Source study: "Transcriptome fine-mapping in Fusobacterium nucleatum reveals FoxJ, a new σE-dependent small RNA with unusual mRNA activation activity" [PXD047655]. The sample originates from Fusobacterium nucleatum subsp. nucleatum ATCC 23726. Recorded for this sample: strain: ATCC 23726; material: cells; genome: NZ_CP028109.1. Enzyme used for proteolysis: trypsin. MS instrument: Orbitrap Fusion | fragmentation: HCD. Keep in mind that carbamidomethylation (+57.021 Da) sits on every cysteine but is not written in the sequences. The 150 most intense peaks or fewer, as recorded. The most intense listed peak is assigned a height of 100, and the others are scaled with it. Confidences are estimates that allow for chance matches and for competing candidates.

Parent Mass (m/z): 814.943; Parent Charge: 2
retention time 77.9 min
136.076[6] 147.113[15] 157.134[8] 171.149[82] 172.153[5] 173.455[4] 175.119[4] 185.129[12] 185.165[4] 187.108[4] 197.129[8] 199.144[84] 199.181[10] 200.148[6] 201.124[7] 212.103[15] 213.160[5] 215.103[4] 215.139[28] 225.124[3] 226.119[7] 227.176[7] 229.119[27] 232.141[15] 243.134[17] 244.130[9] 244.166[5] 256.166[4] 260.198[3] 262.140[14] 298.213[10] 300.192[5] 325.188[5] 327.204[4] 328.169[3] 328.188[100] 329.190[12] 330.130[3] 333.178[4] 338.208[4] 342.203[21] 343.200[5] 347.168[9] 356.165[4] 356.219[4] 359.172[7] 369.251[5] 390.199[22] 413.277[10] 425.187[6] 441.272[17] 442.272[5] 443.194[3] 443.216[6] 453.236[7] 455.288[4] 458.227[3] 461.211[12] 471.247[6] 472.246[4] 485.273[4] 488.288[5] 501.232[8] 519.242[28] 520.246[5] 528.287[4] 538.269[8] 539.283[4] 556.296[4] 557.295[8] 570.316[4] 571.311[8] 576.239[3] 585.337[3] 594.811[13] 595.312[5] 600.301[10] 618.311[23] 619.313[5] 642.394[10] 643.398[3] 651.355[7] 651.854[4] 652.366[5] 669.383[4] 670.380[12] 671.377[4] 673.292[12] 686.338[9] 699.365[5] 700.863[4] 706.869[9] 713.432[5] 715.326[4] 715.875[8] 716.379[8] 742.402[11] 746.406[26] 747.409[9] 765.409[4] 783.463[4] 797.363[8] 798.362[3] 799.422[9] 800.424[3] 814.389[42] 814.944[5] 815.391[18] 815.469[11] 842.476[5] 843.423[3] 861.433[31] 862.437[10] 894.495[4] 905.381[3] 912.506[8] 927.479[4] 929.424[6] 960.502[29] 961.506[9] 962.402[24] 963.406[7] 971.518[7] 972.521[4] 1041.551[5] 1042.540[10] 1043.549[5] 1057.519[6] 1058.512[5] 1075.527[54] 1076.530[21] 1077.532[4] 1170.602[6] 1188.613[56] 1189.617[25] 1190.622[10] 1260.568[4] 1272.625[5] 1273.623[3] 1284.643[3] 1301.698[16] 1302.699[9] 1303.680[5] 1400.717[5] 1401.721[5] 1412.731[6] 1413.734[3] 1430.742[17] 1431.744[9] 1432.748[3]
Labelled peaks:
147.113 y1
262.140 y2
333.178 y3
390.199 y4
519.242 y5
618.311 y6
746.406 y7
861.433 y8
960.502 y9
1075.527 y10
538.269 y10^2+
1188.613 y11
594.811 y11^2+
1301.698 y12
651.355 y12^2+
1430.742 y13
715.875 y13^2+
765.409 y14^2+
199.144 b2
328.188 b3
441.272 b4
669.383 b6
244.130 y2-18
501.232 y5-18
600.301 y6-18
843.423 y8-18
1057.519 y10-18
1170.602 y11-18
1412.731 y13-18
706.869 y13-18^2+
171.149 a2
300.192 a3
413.277 a4
814.944 precursor^2+
187.108 internal-DV-28
199.181 internal-IL-28
201.124 internal-VE-28
215.103 internal-DV
215.139 internal-EI-28
225.124 internal-EI-18
227.176 internal-IL
229.119 internal-VE
243.134 internal-EI
330.130 internal-DVD
338.208 internal-EIL-18
342.203 internal-VEI
343.200 internal-VDK
356.219 internal-EIL
443.216 internal-LDVD
455.288 internal-VEIL
458.227 internal-DVDK
471.247 internal-EILD
172.153 a2 isotope
200.148 b2 isotope
329.190 b3 isotope
442.272 b4 isotope
520.246 y5 isotope
595.312 y11^2+ isotope
619.313 y6 isotope
651.854 y12^2+ isotope
716.379 y13^2+ isotope
747.409 y7 isotope
862.437 y8 isotope
961.506 y9 isotope
1076.530 y10 isotope
1077.532 y10 2nd isotope
1189.617 y11 isotope
1190.622 y11 2nd isotope
1302.699 y12 isotope
1413.734 y13-18 isotope
1431.744 y13 isotope
1432.748 y13 2nd isotope
Possible identities: {"VVEILDVDKVEGADK": "secure, 99%"}
Mods: none | Chemical formula: C71H121N17O26 | Bonds covered: 14 of 14 | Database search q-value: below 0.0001 | Protein match: Methionine--tRNA ligase (metG, Q8RE57) | Protein positions: 543-557 | Species: Fusobacterium nucleatum | Precursor neutral mass: 1627.871 Da | Stretches of unproven order: none